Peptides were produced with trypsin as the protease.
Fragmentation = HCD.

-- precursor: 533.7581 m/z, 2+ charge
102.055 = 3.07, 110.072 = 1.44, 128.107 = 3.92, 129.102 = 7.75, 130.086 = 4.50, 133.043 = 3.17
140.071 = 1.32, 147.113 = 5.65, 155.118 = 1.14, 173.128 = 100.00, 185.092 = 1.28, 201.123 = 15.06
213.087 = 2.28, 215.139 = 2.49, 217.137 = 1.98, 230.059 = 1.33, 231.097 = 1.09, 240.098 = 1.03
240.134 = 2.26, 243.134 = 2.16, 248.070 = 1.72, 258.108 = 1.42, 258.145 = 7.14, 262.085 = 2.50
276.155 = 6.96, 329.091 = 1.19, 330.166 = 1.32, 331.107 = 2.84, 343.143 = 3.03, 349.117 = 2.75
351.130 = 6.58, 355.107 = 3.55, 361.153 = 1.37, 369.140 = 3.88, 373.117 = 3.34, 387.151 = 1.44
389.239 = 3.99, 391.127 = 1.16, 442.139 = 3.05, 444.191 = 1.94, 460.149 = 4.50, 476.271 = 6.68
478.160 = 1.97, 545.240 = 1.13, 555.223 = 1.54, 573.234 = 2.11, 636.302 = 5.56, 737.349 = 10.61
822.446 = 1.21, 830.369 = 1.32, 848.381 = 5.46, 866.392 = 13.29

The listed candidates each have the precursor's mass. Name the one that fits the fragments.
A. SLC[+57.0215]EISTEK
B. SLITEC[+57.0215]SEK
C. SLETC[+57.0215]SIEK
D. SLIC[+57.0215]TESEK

C, which is SLETC[+57.0215]SIEK. Per candidate, the matched b and y ions number 5 for A, 4 for B, 9 for C and 4 for D.

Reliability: 0.99
Annotation: 102.055 immonium E | 129.102 y1-18 | 130.086 y1-17 | 133.043 immonium C(cam) | 147.113 y1 | 173.128 a2 | 201.123 b2 | 213.087 internal ET-18 | 215.139 internal LE-28 | 230.059 internal C[+57.0215]S-18 | 231.097 internal ET | 243.134 internal LE | 248.070 internal C[+57.0215]S | 258.145 y2-18 | 262.085 internal TC[+57.0215] | 276.155 y2 | 330.166 b3 | 331.107 internal TC[+57.0215]S-18 | 343.143 internal C[+57.0215]SI-18 | 349.117 internal TC[+57.0215]S | 361.153 internal C[+57.0215]SI | 373.117 internal ETC[+57.0215]-18 | 389.239 y3 | 391.127 internal ETC[+57.0215] | 476.271 y4 | 478.160 internal ETC[+57.0215]S | 573.234 b5-18 | 636.302 y5 | 737.349 y6 | 848.381 y7-18 | 866.392 y7